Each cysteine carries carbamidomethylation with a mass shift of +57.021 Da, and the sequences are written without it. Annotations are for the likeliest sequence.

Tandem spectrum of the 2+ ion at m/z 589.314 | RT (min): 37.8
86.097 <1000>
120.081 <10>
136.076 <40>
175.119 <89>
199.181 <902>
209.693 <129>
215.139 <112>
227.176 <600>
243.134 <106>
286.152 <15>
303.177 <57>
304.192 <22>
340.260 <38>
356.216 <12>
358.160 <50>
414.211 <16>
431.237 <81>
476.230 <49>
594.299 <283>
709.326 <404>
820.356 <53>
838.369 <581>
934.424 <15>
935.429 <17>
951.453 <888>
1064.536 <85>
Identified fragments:
86.097  Imm-L/I
136.076  Imm-Y
175.119  y1
199.181  a2
215.139  int LE-CO
227.176  b2
243.134  int LE
286.152  y2-NH3
303.177  y2
340.260  b3
356.216  int LLE
358.160  int LED
414.211  y3-NH3
431.237  y3
476.230  y7++
594.299  y4
709.326  y5
820.356  y6-H2O
838.369  y6
934.424  y7-NH3
935.429  y7-NH3 isotope
951.453  y7
1064.536  y8
ID: LLLEDYQQR - 0.99
Matched intensity: 97%
Bond coverage: 8 of 8
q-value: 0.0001
Source protein: Sll1537 protein (sll1537, P74341)
Location: 127-135
Species: Synechocystis sp.
Observed mass: 1176.613 Da
Order taken from the database: none

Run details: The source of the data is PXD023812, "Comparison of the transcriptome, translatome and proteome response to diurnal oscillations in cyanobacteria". Sampled organism(s): Synechocystis sp. PCC 6803 substr. GT-I. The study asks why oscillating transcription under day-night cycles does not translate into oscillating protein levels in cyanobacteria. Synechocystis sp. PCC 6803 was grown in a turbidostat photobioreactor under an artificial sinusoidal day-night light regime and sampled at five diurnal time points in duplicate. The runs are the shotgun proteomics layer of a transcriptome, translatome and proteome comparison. Sample conditions: strain: PCC 6803 substrain GT-I; material: cells; medium: BG-11; setting: turbidostat photobioreactor, artificial day-night light regime, 7% CO2. enzyme=trypsin. Instrument: Q Exactive HF, HCD.